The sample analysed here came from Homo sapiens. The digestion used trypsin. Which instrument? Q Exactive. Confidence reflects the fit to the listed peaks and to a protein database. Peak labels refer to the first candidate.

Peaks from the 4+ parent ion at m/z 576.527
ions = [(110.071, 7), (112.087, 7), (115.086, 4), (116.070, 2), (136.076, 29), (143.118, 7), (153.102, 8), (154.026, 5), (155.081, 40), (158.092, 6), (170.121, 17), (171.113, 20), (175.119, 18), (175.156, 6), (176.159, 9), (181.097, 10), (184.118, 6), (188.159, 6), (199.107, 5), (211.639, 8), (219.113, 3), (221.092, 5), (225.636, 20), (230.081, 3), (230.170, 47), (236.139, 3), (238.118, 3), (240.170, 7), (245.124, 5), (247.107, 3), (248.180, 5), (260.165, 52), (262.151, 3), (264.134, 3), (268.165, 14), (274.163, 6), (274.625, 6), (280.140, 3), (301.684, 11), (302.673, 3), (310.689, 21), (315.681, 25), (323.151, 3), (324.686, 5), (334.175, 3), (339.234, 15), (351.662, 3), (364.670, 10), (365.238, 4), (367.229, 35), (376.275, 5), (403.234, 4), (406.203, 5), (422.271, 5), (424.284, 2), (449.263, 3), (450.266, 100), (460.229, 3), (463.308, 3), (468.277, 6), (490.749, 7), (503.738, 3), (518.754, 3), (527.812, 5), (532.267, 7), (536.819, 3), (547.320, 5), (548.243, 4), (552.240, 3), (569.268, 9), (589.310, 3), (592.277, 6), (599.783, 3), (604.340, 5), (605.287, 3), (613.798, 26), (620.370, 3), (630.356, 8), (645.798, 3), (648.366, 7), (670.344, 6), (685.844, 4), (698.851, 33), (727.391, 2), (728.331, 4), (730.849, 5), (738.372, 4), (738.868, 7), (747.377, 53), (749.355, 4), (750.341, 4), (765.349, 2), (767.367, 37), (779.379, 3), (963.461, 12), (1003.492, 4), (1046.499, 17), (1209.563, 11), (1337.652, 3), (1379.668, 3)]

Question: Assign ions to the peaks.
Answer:
- y1 +R, 175.119
- y2 +S, 262.151
- y4 +GS, 406.203
- y5 +Y, 569.268
- y7 +PT, 767.367
- y9 2+ +GR, 490.749
- y11 2+ +YM(ox), 645.798
- y13 2+ +GI, 730.849
- y14 2+ +P, 779.379
- b1 +(tmt)-H, 367.229
- b1 2+, 184.118
- b2 +T(ph), 548.243
- b2 2+, 274.625
- b3 2+ +P, 323.151
- y1-NH3, 158.092
- y2-NH3, 245.124
- y5-NH3, 552.240
- y7-H2O, 749.355
- y7-NH3, 750.341
- y9-NH3, 963.461
- y11-CH4SO 2+, 613.798
- y13-CH4SO 2+, 698.851
- y14-CH4SO 2+, 747.377
- b2-H3PO4, 450.266
- b2-H3PO4 2+, 225.636
- b3-H3PO4, 547.320
- b3-H3PO4 2+, 274.163
- b4-H3PO4, 648.366
- b4-H2O, 728.331
- b4-H3PO4 2+, 324.686
- b4-H2O 2+, 364.670
- a1, 339.234
- int. PGI, 268.165
- int. GIY, 334.175
- H immonium, 110.071
- R-NH3 immonium, 112.087
- Y immonium, 136.076
- cleaved tag, 230.170

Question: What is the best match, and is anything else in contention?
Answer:
  (tmt)-HT(ph)PTPGIYM(ox)GRPTYGSSR (very strong)

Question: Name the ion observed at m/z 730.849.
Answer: Ion: y13 2+. m/z: 730.849. Corresponds to the last 13 residues (GIYMGRPTYGSSR), charge 2+.